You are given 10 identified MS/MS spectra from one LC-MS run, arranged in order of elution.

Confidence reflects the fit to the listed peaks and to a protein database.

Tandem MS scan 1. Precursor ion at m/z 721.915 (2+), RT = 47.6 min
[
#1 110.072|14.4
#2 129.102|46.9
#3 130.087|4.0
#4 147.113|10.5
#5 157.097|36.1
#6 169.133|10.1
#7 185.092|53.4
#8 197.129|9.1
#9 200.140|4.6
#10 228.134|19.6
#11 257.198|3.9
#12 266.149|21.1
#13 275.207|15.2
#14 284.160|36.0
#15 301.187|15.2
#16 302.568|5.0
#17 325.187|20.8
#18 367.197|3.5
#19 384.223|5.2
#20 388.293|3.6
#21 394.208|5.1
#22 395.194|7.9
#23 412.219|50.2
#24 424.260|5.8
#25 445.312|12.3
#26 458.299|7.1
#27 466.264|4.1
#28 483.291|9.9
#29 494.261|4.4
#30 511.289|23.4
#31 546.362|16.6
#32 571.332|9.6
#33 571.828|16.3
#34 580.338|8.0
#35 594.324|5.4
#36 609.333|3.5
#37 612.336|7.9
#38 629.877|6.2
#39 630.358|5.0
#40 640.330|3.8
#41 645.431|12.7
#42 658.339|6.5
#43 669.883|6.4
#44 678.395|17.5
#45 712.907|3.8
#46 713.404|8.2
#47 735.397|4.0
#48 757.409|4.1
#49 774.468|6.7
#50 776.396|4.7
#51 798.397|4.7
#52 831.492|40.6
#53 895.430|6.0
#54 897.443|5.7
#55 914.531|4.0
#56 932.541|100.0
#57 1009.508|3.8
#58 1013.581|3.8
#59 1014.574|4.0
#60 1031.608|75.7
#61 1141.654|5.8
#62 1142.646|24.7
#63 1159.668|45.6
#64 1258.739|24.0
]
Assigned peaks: 147.113 = y1 +K, 275.207 = y2 +K, 388.293 = y3 +L, 445.312 = y4 +G, 546.362 = y5 +T, 645.431 = y6 +V, 774.468 = y7 +E, 831.492 = y8 +G, 932.541 = y9 +T, 1031.608 = y10 +V, 1159.668 = y11 +Q, 580.338 = y11^2, 1258.739 = y12 +V, 629.877 = y12^2, 678.395 = y13^2 +P, 185.092 = b2 +SP, 284.160 = b3 +V, 412.219 = b4 +Q, 511.289 = b5 +V, 612.336 = b6 +T, 798.397 = b8 +GE, 129.102 = y1-H2O, 130.087 = y1-NH3, 257.198 = y2-H2O, 914.531 = y9-H2O, 1014.574 = y10-NH3, 1141.654 = y11-H2O, 1142.646 = y11-NH3, 571.332 = y11-H2O^2, 571.828 = y11-NH3^2, 669.883 = y13-NH3^2, 266.149 = b3-H2O, 394.208 = b4-H2O, 395.194 = b4-NH3, 494.261 = b5-NH3, 594.324 = b6-H2O, 157.097 = a2, 384.223 = a4, 483.291 = a5, 712.907 = parent-H2O^2, 713.404 = parent-NH3^2, 169.133 = int. PV-CO, 197.129 = int. PV, 200.140 = int. VQ-CO, 228.134 = int. VQ, 325.187 = int. PVQ
Peptide: SPVQVTGEVTGLKK
Estimated confidence: 99%
Theoretical neutral mass: 1441.8140 Da | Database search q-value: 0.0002 | Measured neutral mass: 1441.815 Da

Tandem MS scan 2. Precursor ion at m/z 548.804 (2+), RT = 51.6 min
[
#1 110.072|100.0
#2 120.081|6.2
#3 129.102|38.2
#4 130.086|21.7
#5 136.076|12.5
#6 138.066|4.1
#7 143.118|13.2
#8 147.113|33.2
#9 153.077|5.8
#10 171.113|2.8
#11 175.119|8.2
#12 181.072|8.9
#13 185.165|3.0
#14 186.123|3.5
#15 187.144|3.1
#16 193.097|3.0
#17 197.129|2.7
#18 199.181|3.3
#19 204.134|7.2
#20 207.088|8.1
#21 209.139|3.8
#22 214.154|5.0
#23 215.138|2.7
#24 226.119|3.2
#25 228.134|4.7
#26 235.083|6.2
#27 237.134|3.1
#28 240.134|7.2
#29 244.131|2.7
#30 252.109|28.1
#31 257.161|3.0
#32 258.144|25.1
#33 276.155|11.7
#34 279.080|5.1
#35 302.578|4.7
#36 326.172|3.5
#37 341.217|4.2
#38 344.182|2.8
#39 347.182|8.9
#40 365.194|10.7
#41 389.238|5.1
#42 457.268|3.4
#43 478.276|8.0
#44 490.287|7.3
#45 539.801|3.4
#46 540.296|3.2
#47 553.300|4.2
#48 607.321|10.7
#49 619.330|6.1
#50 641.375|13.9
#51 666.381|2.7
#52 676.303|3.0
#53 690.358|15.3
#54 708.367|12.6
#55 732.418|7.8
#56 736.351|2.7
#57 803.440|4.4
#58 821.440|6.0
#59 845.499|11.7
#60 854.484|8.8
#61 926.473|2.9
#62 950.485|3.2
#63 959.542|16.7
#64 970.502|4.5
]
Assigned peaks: 147.113 = y1 +K, 276.155 = y2 +E, 389.238 = y3 +I, 490.287 = y4 +T, 619.330 = y5 +E, 732.418 = y6 +L, 845.499 = y7 +L, 959.542 = y8 +N, 252.109 = b2 +HN, 365.194 = b3 +L, 478.276 = b4 +L, 607.321 = b5 +E, 708.367 = b6 +T, 950.485 = b8 +IE, 129.102 = y1-H2O, 130.086 = y1-NH3, 258.144 = y2-H2O, 237.134 = y4-NH3^2, 235.083 = b2-NH3, 347.182 = b3-H2O, 690.358 = b6-H2O, 803.440 = b7-H2O, 539.801 = parent-H2O^2, 540.296 = parent-NH3^2, 187.144 = int. TI-CO, 197.129 = int. TI-H2O, 215.138 = int. TI, 228.134 = int. NL, 326.172 = int. LET-H2O, 341.217 = int. NLL, 344.182 = int. LET, 457.268 = int. LLET, 110.072 = immonium H
Peptide: HNLLETIEK
Estimated confidence: 99%
Theoretical neutral mass: 1095.5924 Da | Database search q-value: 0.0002 | Measured neutral mass: 1095.593 Da

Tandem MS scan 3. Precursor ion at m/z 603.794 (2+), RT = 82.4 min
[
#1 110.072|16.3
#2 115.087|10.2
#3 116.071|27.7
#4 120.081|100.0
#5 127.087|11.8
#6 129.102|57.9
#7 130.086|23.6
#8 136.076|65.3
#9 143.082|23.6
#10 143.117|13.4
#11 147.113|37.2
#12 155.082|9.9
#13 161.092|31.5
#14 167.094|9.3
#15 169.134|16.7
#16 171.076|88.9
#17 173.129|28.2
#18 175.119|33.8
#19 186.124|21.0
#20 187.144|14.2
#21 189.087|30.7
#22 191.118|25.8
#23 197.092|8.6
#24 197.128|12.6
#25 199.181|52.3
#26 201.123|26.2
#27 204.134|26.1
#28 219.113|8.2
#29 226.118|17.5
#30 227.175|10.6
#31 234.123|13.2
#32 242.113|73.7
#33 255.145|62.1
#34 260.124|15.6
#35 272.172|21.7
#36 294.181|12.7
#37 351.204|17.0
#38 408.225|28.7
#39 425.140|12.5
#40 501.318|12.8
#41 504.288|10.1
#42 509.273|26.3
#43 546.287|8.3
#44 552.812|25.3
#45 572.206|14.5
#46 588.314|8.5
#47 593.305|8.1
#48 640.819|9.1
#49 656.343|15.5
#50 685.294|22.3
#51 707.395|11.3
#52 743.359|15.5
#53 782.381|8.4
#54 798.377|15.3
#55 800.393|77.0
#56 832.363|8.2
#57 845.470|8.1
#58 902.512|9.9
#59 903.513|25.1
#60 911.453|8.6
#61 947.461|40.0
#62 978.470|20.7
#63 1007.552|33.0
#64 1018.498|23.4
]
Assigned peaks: 147.113 = y1 +K, 204.134 = y2 +G, 351.204 = y3 +F, 408.225 = y4 +G, 509.273 = y5 +T, 656.343 = y6 +F, 800.393 = y8 +GS, 947.461 = y9 +F, 1018.498 = y10 +A, 189.087 = b2 +ST, 260.124 = b3 +A, 129.102 = y1-H2O, 130.086 = y1-NH3, 186.124 = y2-H2O, 782.381 = y8-H2O, 171.076 = b2-H2O, 242.113 = b3-H2O, 161.092 = a2, 191.118 = int. AF-CO, 219.113 = int. AF, 120.081 = immonium F
Peptide: STAFGSFTGFGK
Estimated confidence: 99%
Theoretical neutral mass: 1205.5717 Da | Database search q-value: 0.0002 | Measured neutral mass: 1205.573 Da

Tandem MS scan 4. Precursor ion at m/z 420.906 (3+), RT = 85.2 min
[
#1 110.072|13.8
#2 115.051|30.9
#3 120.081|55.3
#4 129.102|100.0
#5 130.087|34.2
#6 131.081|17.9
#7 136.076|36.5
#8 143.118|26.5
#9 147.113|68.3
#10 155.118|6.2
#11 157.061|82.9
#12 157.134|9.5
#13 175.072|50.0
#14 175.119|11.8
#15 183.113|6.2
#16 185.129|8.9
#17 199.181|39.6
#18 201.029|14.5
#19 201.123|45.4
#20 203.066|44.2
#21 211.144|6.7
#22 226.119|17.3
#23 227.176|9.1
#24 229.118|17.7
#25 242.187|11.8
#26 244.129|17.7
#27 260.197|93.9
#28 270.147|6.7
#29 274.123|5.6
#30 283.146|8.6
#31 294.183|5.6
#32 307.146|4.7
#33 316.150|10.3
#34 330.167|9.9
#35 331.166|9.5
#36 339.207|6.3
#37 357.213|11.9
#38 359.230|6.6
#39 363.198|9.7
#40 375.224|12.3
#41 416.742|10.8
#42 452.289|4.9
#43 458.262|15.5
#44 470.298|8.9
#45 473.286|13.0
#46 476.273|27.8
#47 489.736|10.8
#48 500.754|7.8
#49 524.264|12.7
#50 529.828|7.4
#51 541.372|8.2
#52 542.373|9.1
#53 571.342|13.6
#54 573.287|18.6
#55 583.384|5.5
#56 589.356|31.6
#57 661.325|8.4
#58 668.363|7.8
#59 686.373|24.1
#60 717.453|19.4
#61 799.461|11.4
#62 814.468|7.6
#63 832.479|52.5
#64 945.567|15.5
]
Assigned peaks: 147.113 = y1 +K, 260.197 = y2 +L, 375.224 = y3 +D, 476.273 = y4 +T, 589.356 = y5 +L, 717.453 = y6 +K, 359.230 = y6^2, 832.479 = y7 +D, 416.742 = y7^2, 945.567 = y8 +I, 473.286 = y8^2, 529.828 = y9^2 +I, 203.066 = b2 +SD, 316.150 = b3 +I, 129.102 = y1-H2O, 130.087 = y1-NH3, 242.187 = y2-H2O, 357.213 = y3-H2O, 458.262 = y4-H2O, 571.342 = y5-H2O, 814.468 = y7-H2O, 175.072 = a2, 199.181 = int. II-CO, 201.123 = int. DI-CO, 227.176 = int. II, 229.118 = int. DI, 244.129 = int. DK, 330.167 = int. LTD, 470.298 = int. IIDK
Peptide: SDIIDKLTDLK
Estimated confidence: 99%
Theoretical neutral mass: 1259.6973 Da | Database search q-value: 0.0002 | Measured neutral mass: 1259.696 Da

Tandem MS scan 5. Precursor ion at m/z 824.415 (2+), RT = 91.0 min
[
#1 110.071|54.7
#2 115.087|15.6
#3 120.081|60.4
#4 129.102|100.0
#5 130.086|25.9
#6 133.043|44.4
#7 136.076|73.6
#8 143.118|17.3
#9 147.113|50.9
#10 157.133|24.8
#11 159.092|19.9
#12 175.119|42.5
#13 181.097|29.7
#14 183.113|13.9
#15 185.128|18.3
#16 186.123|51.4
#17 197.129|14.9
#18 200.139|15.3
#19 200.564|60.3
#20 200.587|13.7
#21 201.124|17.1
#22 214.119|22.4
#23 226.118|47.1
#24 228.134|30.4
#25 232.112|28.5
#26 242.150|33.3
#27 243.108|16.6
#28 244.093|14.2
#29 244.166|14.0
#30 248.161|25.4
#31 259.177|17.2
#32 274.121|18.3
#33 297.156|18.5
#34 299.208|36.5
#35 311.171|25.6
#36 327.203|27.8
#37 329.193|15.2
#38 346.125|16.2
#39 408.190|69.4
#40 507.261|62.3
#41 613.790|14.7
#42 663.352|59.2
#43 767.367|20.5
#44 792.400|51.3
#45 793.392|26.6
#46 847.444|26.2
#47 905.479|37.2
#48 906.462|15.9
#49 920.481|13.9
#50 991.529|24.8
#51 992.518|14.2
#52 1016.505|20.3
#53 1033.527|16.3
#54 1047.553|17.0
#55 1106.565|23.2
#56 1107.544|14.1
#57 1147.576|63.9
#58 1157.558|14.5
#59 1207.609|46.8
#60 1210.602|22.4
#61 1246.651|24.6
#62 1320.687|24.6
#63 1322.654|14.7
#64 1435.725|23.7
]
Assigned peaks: 147.113 = y1 +K, 248.161 = y2 +T, 408.190 = y3 +C(+57.02), 507.261 = y4 +V, 663.352 = y6 +GV, 792.400 = y7 +E, 905.479 = y8 +L, 1033.527 = y9 +Q, 1147.576 = y10 +N, 1246.651 = y11 +V, 242.150 = b3 +GAL, 129.102 = y1-H2O, 130.086 = y1-NH3, 1016.505 = y9-NH3, 133.043 = immonium C(cam)
Peptide: GALC(+57.02)VNQLEGVVC(+57.02)TK
Estimated confidence: 99%
Theoretical neutral mass: 1646.8120 Da | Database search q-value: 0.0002 | Measured neutral mass: 1646.815 Da

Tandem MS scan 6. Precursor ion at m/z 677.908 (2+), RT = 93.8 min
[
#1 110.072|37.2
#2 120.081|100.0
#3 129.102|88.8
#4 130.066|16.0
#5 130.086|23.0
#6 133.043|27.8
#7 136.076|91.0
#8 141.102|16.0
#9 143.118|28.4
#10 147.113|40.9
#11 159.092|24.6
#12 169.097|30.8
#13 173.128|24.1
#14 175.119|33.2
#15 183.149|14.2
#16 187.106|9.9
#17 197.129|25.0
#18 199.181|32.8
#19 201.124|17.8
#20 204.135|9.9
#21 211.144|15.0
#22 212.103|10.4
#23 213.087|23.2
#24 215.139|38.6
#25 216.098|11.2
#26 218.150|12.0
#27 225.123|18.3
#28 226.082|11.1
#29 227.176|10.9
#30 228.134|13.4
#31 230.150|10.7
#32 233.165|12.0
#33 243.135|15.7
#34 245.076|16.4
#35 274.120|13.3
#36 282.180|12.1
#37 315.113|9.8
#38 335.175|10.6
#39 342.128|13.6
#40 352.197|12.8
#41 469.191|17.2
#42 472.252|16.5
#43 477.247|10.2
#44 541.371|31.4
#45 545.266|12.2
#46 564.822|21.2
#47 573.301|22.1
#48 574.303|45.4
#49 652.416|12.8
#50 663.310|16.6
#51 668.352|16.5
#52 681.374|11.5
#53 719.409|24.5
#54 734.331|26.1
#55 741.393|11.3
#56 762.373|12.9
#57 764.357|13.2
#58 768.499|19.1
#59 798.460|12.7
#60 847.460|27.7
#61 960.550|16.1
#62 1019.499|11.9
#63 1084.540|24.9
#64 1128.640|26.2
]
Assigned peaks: 175.119 = y1 +R, 719.409 = y7, 847.460 = y8 +Q, 960.550 = y9 +L, 1128.640 = y11 +PA, 564.822 = y11^2, 227.176 = b2 +IL, 199.181 = a2
Peptide: ILPALQTALATSR
Estimated confidence: 90%
Theoretical neutral mass: 1353.7980 Da | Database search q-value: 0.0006 | Measured neutral mass: 1353.801 Da

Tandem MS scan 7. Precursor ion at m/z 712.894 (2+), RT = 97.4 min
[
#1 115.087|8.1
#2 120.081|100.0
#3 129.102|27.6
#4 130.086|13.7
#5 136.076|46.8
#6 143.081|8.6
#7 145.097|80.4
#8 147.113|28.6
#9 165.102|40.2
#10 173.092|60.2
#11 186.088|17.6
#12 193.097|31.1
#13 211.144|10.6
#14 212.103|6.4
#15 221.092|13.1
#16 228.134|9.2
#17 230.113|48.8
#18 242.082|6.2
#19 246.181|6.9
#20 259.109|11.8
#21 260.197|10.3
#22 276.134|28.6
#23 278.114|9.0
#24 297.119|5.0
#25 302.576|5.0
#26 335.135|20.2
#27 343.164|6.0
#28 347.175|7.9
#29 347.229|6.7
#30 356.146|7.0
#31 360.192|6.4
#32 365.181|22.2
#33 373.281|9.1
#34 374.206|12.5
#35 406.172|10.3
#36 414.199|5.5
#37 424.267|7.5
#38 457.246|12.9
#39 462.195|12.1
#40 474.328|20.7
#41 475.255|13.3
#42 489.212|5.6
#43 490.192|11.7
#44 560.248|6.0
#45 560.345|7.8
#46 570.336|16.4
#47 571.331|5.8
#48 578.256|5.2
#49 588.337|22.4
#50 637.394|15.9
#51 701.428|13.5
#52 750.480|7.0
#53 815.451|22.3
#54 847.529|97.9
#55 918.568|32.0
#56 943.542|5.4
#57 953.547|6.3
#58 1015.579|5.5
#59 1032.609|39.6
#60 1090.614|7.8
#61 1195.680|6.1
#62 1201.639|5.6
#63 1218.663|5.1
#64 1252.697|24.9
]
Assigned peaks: 147.113 = y1 +K, 260.197 = y2 +I, 373.281 = y3 +L, 474.328 = y4 +T, 637.394 = y5 +Y, 750.480 = y6 +L, 847.529 = y7 +P, 424.267 = y7^2, 918.568 = y8 +A, 1032.609 = y9 +N, 1195.680 = y10 +Y, 1252.697 = y11 +G, 173.092 = b2 +TA, 230.113 = b3 +G, 578.256 = b6 +YNA, 129.102 = y1-H2O, 130.086 = y1-NH3, 1015.579 = y9-NH3, 212.103 = b3-H2O, 489.212 = b5-H2O, 490.192 = b5-NH3, 560.248 = b6-H2O, 145.097 = a2, 186.088 = int. NA, 193.097 = int. GY-CO, 211.144 = int. PL, 221.092 = int. GY, 278.114 = int. YN, 335.135 = int. GYN, 374.206 = int. PLY, 406.172 = int. AGYN, 475.255 = int. PLYT, 588.337 = int. PLYTL, 701.428 = int. PLYTLI, 136.076 = immonium Y
Peptide: TAGYNAPLYTLIK
Estimated confidence: 99%
Theoretical neutral mass: 1423.7711 Da | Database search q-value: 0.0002 | Measured neutral mass: 1423.773 Da
Looks chimeric with: FQANLDVQQFKPEEITVK [z=3] - 246.181 = y2, 276.134 = b2, 347.229 = y3, 815.451 = y7, 943.542 = y8, 1090.614 = y9

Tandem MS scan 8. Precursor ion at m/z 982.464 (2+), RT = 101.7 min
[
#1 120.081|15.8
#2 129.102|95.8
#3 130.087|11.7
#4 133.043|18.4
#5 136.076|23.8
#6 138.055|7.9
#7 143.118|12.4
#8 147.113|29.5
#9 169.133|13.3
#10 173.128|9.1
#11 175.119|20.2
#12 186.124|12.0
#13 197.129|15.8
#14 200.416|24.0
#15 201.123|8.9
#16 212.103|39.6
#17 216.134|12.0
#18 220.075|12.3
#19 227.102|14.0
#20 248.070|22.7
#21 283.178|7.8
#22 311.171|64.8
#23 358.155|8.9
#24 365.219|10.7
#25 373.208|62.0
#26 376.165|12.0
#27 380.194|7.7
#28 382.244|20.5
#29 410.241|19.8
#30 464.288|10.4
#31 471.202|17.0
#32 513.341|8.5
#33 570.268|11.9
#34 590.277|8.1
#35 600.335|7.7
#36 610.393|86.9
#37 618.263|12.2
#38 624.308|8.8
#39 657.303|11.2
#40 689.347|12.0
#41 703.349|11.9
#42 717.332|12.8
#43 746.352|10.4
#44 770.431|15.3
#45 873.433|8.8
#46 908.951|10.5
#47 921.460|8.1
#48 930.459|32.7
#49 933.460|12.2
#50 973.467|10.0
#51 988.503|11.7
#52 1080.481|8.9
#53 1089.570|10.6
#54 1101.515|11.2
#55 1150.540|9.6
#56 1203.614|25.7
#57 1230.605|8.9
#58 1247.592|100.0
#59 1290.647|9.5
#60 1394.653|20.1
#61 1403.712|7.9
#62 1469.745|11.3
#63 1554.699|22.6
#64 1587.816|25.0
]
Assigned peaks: 147.113 = y1 +K, 513.341 = y5, 610.393 = y6 +P, 770.431 = y7 +C(+57.02), 1150.540 = y10 +GC(+57.02)Y, 1247.592 = y11 +P, 624.308 = y11^2, 1394.653 = y12 +F, 1554.699 = y13 +C(+57.02), 197.129 = b2 +VP, 311.171 = b3 +N, 410.241 = b4 +V, 570.268 = b5 +C(+57.02), 717.332 = b6 +F, 129.102 = y1-H2O, 130.087 = y1-NH3, 169.133 = a2, 283.178 = a3, 382.244 = a4, 689.347 = a6, 973.467 = parent-H2O^2, 212.103 = int. PN, 365.219 = int. PPGL, 464.288 = int. PPGLV, 471.202 = int. PNVC(+57.02), 120.081 = immonium F, 133.043 = immonium C(cam), 136.076 = immonium Y
Peptide: VPNVC(+57.02)FPGC(+57.02)YC(+57.02)PPGLVK
Estimated confidence: 98%
Theoretical neutral mass: 1962.9154 Da | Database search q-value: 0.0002 | Measured neutral mass: 1962.913 Da

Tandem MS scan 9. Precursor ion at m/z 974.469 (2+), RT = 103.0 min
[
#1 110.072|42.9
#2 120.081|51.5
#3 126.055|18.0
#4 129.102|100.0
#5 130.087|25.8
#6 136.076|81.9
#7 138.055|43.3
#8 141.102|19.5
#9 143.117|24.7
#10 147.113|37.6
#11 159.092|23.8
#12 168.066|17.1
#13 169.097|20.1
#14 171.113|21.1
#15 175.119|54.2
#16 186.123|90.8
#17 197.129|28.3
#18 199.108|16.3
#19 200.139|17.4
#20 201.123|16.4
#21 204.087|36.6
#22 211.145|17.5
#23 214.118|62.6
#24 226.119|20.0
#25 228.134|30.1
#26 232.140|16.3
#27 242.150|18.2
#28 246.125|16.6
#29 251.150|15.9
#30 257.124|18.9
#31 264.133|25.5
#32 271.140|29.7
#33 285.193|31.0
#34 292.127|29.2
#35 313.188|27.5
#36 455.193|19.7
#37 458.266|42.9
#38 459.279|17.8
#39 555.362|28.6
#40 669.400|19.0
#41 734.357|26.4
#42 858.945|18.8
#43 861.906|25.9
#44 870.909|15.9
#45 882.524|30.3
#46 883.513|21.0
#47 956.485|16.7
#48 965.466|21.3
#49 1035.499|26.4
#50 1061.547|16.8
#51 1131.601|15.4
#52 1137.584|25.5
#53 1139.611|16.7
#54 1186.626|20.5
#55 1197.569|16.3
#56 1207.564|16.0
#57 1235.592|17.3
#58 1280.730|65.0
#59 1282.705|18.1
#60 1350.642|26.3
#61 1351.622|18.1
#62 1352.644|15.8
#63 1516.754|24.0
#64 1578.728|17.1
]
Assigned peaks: 147.113 = y1 +K, 734.357 = y6, 1235.592 = y11, 1578.728 = y14 +DID, 214.118 = b2 +NV, 271.140 = b3 +G, 129.102 = y1-H2O, 130.087 = y1-NH3, 1197.569 = b12-NH3, 186.123 = a2, 965.466 = parent-H2O^2, 313.188 = int. ALQ
Peptide: NVGVDIDAESTIC(+57.02)DALQK
Estimated confidence: 90%
Theoretical neutral mass: 1946.9255 Da | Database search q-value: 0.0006 | Measured neutral mass: 1946.923 Da

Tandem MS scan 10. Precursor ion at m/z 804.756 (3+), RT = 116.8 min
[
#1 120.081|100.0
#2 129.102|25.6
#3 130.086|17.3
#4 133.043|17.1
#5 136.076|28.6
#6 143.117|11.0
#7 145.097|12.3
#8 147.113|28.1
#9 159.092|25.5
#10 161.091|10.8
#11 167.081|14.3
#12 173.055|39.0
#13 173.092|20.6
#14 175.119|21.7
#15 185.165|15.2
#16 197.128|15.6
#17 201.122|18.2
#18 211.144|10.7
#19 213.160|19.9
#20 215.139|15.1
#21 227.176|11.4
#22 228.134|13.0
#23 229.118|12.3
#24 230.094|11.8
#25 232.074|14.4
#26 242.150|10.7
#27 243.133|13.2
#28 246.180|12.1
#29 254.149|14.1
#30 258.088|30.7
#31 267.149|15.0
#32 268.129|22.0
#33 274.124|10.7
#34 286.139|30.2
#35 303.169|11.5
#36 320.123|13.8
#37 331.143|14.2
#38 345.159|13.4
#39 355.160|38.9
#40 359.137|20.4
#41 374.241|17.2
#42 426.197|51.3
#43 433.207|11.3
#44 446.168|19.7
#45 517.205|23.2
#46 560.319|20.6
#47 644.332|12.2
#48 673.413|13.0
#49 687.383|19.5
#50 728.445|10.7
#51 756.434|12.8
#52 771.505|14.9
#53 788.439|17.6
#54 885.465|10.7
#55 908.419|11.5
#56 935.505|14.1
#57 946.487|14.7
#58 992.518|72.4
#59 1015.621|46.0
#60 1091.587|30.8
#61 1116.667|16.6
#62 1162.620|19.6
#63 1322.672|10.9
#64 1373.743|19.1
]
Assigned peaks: 147.113 = y1 +K, 771.505 = y7, 1015.621 = y9 +PF, 1116.667 = y10 +T, 1373.743 = y12 +PC(+57.02), 687.383 = y12^2, 173.092 = b2 +TA, 129.102 = y1-H2O, 130.086 = y1-NH3, 254.149 = b3-H2O, 426.197 = b5-H2O, 908.419 = b9-H2O, 145.097 = a2, 228.134 = int. AVG, 320.123 = int. GDF, 359.137 = int. PC(+57.02)T, 120.081 = immonium F, 133.043 = immonium C(cam)
Peptide: TAVGDFTSFIPC(+57.02)TPFGVIELIK
Estimated confidence: 90%
Theoretical neutral mass: 2411.2447 Da | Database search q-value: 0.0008 | Measured neutral mass: 2411.246 Da

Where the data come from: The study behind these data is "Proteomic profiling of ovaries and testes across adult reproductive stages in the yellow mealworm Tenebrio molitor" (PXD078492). Source organism: Tenebrio molitor. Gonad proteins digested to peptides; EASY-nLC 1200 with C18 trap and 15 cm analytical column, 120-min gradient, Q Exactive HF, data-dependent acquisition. Sample conditions: material: ovary; time: 1 days post-eclosion. Digest: trypsin. These are HCD spectra acquired on Q Exactive HF.